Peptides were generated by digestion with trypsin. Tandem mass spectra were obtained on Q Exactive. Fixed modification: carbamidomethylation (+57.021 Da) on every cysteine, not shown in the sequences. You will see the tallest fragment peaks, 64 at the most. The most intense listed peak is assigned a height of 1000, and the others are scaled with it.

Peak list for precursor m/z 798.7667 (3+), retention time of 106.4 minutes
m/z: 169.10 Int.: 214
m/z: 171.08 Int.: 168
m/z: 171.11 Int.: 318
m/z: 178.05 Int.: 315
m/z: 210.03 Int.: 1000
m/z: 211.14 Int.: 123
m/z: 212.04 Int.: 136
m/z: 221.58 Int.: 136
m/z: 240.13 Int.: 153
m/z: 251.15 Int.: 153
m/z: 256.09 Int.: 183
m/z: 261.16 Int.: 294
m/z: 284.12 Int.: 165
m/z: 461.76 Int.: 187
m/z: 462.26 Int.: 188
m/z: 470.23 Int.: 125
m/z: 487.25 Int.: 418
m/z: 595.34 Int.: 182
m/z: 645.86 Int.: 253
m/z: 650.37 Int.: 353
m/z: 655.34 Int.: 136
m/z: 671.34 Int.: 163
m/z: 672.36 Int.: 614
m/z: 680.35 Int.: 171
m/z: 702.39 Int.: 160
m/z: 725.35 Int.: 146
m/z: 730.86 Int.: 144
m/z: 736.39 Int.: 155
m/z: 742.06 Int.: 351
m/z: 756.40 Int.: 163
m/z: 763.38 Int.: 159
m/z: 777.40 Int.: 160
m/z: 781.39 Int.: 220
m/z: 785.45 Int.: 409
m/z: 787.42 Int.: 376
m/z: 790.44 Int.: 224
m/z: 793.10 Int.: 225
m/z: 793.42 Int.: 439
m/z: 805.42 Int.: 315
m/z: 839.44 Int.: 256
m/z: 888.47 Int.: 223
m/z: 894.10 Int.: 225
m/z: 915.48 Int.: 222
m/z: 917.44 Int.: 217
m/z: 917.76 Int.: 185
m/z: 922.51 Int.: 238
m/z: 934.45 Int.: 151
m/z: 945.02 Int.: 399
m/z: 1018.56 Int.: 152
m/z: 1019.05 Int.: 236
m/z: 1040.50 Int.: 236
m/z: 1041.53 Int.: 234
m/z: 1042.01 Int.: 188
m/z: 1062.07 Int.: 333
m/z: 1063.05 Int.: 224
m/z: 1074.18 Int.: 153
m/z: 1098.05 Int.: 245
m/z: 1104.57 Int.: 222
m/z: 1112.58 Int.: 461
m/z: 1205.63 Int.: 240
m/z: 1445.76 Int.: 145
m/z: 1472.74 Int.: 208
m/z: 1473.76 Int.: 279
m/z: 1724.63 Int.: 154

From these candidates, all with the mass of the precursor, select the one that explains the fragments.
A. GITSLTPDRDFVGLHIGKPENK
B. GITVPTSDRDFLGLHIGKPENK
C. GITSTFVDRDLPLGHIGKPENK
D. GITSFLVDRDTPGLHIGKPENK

Chosen: D (GITSFLVDRDTPGLHIGKPENK).

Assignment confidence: firm, 99%
Fragment matches: y6 (672.36), y20^2 (1112.58), y4 (487.25), y7 (785.45), y17^2 (945.02), y20^3 (742.06), y19^2 (1062.07), b2 (171.11), b15^2 (805.42), y2 (261.16), y12^2 (645.86), b11 (1205.63), y8 (922.51), prec-NH3^3 (793.10), y16^2 (888.47), b10 (1104.57), y8^2+i (462.26), y8^2 (461.76), y11^2 (595.34), b13^2 (680.35), b13-H2O^2 (671.34), y18^2 (1018.56), y6-NH3 (655.34), y4-NH3 (470.23)